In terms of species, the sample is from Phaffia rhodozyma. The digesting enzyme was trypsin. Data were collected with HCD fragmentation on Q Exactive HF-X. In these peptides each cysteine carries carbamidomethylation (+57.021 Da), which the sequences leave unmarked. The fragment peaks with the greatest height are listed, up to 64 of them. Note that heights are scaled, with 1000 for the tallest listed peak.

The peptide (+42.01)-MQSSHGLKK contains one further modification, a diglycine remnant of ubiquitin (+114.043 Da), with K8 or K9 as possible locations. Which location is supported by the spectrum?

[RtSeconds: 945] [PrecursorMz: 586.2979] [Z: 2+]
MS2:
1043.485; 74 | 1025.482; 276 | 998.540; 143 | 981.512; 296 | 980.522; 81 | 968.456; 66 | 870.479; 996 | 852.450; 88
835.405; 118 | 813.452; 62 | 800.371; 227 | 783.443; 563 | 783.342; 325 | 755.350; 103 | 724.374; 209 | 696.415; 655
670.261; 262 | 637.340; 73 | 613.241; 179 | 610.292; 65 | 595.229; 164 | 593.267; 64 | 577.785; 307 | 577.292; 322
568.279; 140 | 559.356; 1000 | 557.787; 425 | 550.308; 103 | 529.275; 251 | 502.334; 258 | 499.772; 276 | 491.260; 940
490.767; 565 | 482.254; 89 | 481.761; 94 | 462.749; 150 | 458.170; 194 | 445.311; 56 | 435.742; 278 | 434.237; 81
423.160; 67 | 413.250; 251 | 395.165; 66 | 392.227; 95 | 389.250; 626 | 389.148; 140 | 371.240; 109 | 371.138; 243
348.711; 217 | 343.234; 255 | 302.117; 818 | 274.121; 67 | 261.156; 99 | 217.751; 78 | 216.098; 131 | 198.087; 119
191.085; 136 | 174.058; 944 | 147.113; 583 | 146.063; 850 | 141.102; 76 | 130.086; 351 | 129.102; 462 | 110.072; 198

Take y1 at 147.113 and b8 at 1025.482: this evidence fits K8 and not K9. site: K8 | peptide: (+42.01)-MQSSHGLK(+114.04)K.

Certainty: 0.99
Ion assignments:
m/z 147.113: y1 +K
m/z 389.250: y2 +K(+114.04)
m/z 502.334: y3 +L
m/z 559.356: y4 +G
m/z 696.415: y5 +H
m/z 348.711: y5²⁺
m/z 783.443: y6 +S
m/z 392.227: y6²⁺
m/z 870.479: y7 +S
m/z 435.742: y7²⁺
m/z 998.540: y8 +Q
m/z 499.772: y8²⁺
m/z 174.058: b1 +(+42.01)-M
m/z 302.117: b2 +Q
m/z 389.148: b3 +S
m/z 613.241: b5 +SH
m/z 670.261: b6 +G
m/z 783.342: b7 +L
m/z 1025.482: b8 +K(+114.04)
m/z 129.102: y1-H2O
m/z 130.086: y1-NH3
m/z 371.240: y2-H2O
m/z 980.522: y8-H2O
m/z 981.512: y8-NH3
m/z 490.767: y8-H2O²⁺
m/z 491.260: y8-NH3²⁺
m/z 371.138: b3-H2O
m/z 458.170: b4-H2O
m/z 595.229: b5-H2O
m/z 146.063: a1
m/z 274.121: a2
m/z 755.350: a7
m/z 577.292: precursor-H2O²⁺
m/z 577.785: precursor-NH3²⁺
m/z 198.087: int QS-H2O
m/z 216.098: int QS
m/z 413.250: int GLK(+114.04)
m/z 550.308: int HGLK(+114.04)
m/z 110.072: Imm-H